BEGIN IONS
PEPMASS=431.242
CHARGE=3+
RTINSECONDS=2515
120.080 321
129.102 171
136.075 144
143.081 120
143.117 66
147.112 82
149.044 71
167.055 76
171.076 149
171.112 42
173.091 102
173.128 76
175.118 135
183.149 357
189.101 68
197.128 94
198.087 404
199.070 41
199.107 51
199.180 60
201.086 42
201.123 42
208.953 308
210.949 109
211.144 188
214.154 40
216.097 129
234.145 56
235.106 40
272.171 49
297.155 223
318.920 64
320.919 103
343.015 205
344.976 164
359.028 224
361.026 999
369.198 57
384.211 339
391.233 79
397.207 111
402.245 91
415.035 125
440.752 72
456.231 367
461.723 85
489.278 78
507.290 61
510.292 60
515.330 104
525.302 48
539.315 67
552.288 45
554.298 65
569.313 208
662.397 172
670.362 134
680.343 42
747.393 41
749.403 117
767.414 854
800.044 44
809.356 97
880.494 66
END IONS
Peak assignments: 175.118 = y1 +R | 369.198 = y3 +GH | 456.231 = y4 +S | 569.313 = y5 +I | 670.362 = y6 +T | 767.414 = y7 +P | 384.211 = y7(2+) | 880.494 = y8 +L | 440.752 = y8(2+) | 489.278 = y9(2+) +P | 216.097 = b2 +(+57.02)-GT | 525.302 = b5 +VPL | 552.288 = y5-NH3 | 749.403 = y7-H2O | 198.087 = b2-H2O | 297.155 = b3-H2O | 507.290 = b5-H2O
Suggested sequence: (+57.02)-GTVPLPTISGHR (confidence 0.70)

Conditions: The sample derives from Homo sapiens. Exploratory study of the proteome of neuromelanin granules and the surrounding substantia nigra tissue, isolated by laser microdissection from post-mortem brains of dementia with Lewy bodies cases and healthy controls. Global label-free data-dependent proteomics was validated by targeted parallel reaction monitoring. The protease used was trypsin. Spectra were acquired by HCD fragmentation; the instrument was Orbitrap Fusion Lumos.